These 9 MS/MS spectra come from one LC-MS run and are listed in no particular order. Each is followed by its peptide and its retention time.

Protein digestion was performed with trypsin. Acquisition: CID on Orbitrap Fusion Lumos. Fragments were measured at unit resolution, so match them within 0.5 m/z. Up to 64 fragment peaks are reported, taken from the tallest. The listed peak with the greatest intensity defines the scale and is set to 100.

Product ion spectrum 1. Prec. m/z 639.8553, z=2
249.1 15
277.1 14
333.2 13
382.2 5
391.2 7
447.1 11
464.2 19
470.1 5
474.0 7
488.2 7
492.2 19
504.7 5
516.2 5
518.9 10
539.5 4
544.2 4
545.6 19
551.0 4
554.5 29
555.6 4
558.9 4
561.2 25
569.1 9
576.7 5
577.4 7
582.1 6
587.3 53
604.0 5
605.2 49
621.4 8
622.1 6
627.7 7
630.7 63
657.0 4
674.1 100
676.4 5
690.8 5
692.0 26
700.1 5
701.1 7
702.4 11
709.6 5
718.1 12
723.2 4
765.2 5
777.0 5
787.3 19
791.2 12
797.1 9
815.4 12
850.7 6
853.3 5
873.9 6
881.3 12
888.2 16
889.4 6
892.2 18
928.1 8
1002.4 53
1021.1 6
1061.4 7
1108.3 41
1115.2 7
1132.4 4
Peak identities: {"249.1": "a2", "277.1": "b2", "447.1": "y4", "464.2": "a4", "474.0": "b4-H2O", "492.2": "b4", "544.2": "y5-NH3", "561.2": "y5", "605.2": "b5", "630.7": "precursor-H2O^2", "674.1": "y6", "700.1": "b6-H2O", "701.1": "b6-NH3", "718.1": "b6", "787.3": "y7", "815.4": "b7-NH3", "888.2": "y8", "889.4": "y8 13C", "1002.4": "y9", "1132.4": "b10"}
Candidate: YINTLINSNVK [secure]
RT: 41.2 min

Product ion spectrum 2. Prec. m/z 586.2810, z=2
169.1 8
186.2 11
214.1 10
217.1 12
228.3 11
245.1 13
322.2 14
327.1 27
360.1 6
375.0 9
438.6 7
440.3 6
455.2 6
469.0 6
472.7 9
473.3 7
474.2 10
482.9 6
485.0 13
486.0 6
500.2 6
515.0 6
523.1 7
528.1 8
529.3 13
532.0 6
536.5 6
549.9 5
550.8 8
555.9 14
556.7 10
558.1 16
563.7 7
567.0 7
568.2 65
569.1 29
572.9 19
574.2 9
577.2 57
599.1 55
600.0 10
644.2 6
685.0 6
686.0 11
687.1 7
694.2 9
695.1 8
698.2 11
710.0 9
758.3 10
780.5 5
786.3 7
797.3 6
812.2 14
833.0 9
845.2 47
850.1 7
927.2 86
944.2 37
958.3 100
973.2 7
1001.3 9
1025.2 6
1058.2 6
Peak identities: {"217.1": "a2", "245.1": "b2", "322.2": "y2", "360.1": "b3", "474.2": "b4", "485.0": "y3", "486.0": "y3 13C", "555.9": "b5-NH3", "572.9": "b5", "577.2": "precursor-H2O^2", "599.1": "y4", "600.0": "y4 13C", "698.2": "y5", "812.2": "y6", "833.0": "b7-NH3", "850.1": "b7", "927.2": "y7", "1058.2": "y8"}
Candidate: LMDNVNYFR [secure]
RT: 48.5 min

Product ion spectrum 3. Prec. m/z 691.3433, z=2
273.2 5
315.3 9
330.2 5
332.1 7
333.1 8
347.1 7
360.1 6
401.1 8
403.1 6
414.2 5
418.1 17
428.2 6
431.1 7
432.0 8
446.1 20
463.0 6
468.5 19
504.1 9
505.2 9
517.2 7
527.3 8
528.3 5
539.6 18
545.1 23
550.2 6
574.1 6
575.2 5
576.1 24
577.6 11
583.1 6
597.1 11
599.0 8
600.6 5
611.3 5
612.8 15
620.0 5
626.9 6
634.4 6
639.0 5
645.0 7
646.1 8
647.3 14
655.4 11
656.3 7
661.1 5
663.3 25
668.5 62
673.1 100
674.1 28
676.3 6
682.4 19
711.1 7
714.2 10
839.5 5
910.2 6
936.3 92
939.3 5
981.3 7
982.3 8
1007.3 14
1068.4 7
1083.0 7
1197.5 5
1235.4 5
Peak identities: {"347.1": "a4", "418.1": "a5", "428.2": "b5-H2O", "446.1": "b5", "468.5": "y9^2", "504.1": "y10^2", "577.6": "y11^2", "597.1": "y5", "682.4": "precursor-H2O^2", "711.1": "y6", "936.3": "y9", "1007.3": "y10"}
Candidate: GVAFAPGANPMHGR [secure]
RT: 24.9 min

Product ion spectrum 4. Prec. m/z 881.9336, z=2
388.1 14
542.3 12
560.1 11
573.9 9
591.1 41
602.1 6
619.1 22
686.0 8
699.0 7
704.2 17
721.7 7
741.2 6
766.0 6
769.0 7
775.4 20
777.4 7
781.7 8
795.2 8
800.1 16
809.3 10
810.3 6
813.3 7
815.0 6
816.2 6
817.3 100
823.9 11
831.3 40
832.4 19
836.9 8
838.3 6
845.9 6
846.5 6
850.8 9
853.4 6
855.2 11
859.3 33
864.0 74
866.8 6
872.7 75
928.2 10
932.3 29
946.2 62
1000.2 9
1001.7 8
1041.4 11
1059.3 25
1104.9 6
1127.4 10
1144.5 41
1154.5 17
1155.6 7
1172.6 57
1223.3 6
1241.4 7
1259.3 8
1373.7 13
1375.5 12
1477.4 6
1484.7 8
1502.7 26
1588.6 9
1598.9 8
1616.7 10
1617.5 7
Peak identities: {"591.1": "y5", "602.1": "b5-NH3", "619.1": "b5", "704.2": "y6", "813.3": "b7-H2O", "817.3": "y7", "831.3": "b7", "832.4": "b7 13C", "872.7": "precursor-H2O^2", "928.2": "b8-H2O", "932.3": "y8", "946.2": "b8", "1041.4": "b9-H2O", "1059.3": "b9", "1127.4": "y10-NH3", "1144.5": "y10", "1154.5": "b10-H2O", "1155.6": "b10-H2O 13C", "1172.6": "b10", "1241.4": "b11-H2O", "1259.3": "b11", "1373.7": "b12", "1477.4": "y13", "1484.7": "b13-H2O", "1502.7": "b13", "1588.6": "a14", "1616.7": "b14", "1617.5": "b14 13C"}
Candidate: ERIGYPDDIISNENK [secure]
RT: 39.6 min

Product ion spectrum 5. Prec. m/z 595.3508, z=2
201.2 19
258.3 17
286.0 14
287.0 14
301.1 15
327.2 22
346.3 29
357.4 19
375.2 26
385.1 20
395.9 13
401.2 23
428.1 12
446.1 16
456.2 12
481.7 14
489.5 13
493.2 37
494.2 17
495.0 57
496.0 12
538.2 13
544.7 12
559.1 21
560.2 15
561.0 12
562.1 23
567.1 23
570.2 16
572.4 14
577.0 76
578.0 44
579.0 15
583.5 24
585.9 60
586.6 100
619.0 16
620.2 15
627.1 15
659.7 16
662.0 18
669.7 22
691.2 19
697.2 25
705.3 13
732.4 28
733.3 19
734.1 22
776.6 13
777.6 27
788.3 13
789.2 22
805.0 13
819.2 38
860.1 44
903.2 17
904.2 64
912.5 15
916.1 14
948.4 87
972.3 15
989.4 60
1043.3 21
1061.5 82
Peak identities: {"346.3": "y3", "493.2": "y4", "586.6": "precursor-H2O^2", "697.2": "b6", "705.3": "y6", "819.2": "y7", "948.4": "y8", "972.3": "b8", "1061.5": "y9"}
Candidate: KIENIVFQAK [secure]
RT: 26.7 min

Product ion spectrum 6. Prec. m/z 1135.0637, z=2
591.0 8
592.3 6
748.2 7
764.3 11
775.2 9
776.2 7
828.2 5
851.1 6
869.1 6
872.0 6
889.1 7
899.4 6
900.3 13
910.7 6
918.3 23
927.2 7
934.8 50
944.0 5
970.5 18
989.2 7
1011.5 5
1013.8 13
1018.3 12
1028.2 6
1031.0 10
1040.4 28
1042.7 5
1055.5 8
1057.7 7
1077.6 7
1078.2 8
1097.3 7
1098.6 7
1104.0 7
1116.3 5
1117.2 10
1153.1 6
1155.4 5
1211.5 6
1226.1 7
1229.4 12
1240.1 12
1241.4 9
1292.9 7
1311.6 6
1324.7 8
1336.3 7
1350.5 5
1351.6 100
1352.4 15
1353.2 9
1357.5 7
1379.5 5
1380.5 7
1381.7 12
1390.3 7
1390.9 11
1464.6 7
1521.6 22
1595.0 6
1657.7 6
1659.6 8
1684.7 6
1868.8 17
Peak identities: {"748.2": "b7", "764.3": "y8", "900.3": "b9-H2O", "918.3": "b9", "927.2": "y9", "934.8": "y18^2", "970.5": "y19^2", "1040.4": "y10", "1116.3": "b11", "1211.5": "b12-H2O", "1229.4": "b12", "1324.7": "b13-H2O", "1351.6": "y13", "1352.4": "y13 13C", "1464.6": "y14", "1521.6": "y15", "1684.7": "y16", "1868.8": "y18"}
Candidate: LSEAPSYGIPTILYDADSTGAK [secure]
RT: 102.3 min

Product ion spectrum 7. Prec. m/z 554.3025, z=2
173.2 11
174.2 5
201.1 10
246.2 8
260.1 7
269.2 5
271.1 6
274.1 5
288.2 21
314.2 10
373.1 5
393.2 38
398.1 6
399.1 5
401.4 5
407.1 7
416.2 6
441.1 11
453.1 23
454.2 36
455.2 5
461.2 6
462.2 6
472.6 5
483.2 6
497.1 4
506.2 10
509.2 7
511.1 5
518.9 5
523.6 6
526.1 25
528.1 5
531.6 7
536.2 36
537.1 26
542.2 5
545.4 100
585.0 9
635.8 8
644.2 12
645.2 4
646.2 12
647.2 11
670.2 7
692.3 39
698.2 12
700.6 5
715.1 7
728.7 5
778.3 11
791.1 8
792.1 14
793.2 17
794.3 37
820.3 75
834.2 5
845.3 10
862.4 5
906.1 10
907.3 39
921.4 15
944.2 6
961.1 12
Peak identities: {"246.2": "y2", "260.1": "a2", "288.2": "b2", "393.2": "y3", "398.1": "b3-H2O", "416.2": "b3", "461.2": "y7^2", "506.2": "y4", "545.4": "precursor-H2O^2", "585.0": "b4-NH3", "692.3": "y5", "698.2": "b5-NH3", "715.1": "b5", "820.3": "y6", "845.3": "b6-NH3", "862.4": "b6", "921.4": "y7", "944.2": "b7-NH3"}
Candidate: WTQWIFVK [secure]
RT: 79.9 min

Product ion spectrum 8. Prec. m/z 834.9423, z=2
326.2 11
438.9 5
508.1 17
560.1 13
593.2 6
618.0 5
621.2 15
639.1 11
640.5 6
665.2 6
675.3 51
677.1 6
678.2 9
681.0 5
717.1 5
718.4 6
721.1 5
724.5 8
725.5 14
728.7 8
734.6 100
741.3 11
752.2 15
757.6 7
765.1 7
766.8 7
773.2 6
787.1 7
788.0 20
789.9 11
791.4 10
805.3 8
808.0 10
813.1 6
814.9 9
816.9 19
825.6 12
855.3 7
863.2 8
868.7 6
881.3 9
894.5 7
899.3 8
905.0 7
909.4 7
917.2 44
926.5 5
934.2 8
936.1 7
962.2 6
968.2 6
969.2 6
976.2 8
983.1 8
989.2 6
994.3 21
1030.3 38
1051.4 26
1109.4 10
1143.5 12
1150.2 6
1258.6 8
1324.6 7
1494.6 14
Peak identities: {"508.1": "b5-H2O", "560.1": "y5", "621.2": "b6-H2O", "639.1": "b6", "675.3": "y6", "677.1": "y12-H2O^2", "734.6": "y13^2", "752.2": "b7", "825.6": "precursor-H2O^2", "863.2": "b8-H2O", "881.3": "b8", "899.3": "y8-H2O", "917.2": "y8", "976.2": "b9-H2O", "994.3": "b9", "1030.3": "y9", "1109.4": "b10", "1143.5": "y10", "1494.6": "b14"}
Candidate: EAPIDILEIDNTAVR [secure]
RT: 99.2 min

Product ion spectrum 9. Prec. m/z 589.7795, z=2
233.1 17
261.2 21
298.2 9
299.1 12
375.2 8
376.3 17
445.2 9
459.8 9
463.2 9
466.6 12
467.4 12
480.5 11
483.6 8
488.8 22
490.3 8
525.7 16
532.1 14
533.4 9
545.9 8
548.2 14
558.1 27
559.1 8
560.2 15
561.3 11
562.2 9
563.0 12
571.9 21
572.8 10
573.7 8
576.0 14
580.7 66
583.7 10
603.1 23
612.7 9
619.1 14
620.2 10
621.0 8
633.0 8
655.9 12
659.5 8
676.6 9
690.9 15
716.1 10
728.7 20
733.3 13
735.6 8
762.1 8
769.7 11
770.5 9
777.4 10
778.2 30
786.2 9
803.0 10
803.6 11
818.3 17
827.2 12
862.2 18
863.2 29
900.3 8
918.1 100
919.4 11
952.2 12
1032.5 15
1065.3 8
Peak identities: {"233.1": "a2", "261.2": "y2 or b2", "375.2": "y3", "445.2": "b4-H2O", "459.8": "y7^2", "463.2": "b4", "533.4": "y8^2", "580.7": "precursor-H2O^2", "603.1": "y4", "716.1": "y5", "918.1": "y7", "1032.5": "b8", "1065.3": "y8"}
Candidate: LFDSIC(nem)NNK [secure]
RT: 53.5 min